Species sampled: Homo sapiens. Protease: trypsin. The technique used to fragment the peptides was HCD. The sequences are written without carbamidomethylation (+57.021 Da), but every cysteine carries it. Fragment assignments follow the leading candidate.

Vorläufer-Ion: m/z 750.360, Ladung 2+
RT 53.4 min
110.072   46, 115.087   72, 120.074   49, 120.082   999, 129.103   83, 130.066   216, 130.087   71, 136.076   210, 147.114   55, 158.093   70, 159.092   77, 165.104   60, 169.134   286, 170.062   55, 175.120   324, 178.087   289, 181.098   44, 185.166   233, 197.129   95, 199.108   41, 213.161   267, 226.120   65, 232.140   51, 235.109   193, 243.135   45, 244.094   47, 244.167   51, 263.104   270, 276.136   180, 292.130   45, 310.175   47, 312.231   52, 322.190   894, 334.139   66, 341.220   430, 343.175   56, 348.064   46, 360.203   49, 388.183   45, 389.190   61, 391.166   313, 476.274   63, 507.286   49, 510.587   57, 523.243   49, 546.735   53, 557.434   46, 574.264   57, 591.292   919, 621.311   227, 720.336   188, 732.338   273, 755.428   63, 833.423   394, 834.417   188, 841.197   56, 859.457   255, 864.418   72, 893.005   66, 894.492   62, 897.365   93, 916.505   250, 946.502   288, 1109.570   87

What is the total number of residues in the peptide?
Its length is 12 residues.

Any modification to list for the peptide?
Yes, this peptide has acetylation on the N-terminus.

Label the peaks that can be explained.
y1 (175.12); y2 (322.19); y5 (591.29); y6 (720.34); y7 (833.42); y8 (946.50); y9 (1109.57); b2 (263.10); b3 (391.17); y1-NH3 (158.09); y5-NH3 (574.26); a2 (235.11); internal-LE (243.14); internal-YQ (292.13); imm F (120.08); imm Y (136.08)

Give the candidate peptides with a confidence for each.
(ac)-GYQYLLEPGDFR
Probability correct: 0.90

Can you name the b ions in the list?
b2 and b3.